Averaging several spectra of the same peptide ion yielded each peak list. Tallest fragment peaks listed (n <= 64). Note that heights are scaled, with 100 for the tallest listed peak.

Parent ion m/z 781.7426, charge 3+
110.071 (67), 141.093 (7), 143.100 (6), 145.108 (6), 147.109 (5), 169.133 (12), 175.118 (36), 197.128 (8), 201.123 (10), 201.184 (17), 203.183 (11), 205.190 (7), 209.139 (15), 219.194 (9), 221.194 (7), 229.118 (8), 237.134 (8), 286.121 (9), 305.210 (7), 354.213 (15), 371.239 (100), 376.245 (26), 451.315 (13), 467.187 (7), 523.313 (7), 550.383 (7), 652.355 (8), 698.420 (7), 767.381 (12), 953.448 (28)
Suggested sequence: [iTRAQ8plex]-AFEDADIIHVDDIVDPVR
Reliability: 90%
Competing matches: none close
Elemental formula: C97[13C]7H163N26[15N]O34
Calculated monoisotopic mass: 2342.2061 Da
Explained intensity: 78%
Cleavages seen: 8 of 17
Protein: Obg-like ATPase 1 (YchF1, Q9SA73)
Protein's organism: Arabidopsis thaliana
Residues the ladder does not order: A5-D6, I7-D12, I13-D15, P16-V17
Fragment matches: y1 = 175.118; y3 = 371.239; y6 = 698.420; b1 = 376.245; b2 = 523.313; b3 = 652.355; b4 = 767.381; b6 = 953.448; y3-NH3 = 354.213; PV-CO internal = 169.133; PV internal = 197.128; DI-CO internal = 201.123; HV-CO internal = 209.139; DI internal = 229.118; HV internal = 237.134; HVDD internal = 467.187; immonium H = 110.071; whole tag = 305.210

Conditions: Species sampled: Arabidopsis thaliana. Fragmentation by HCD.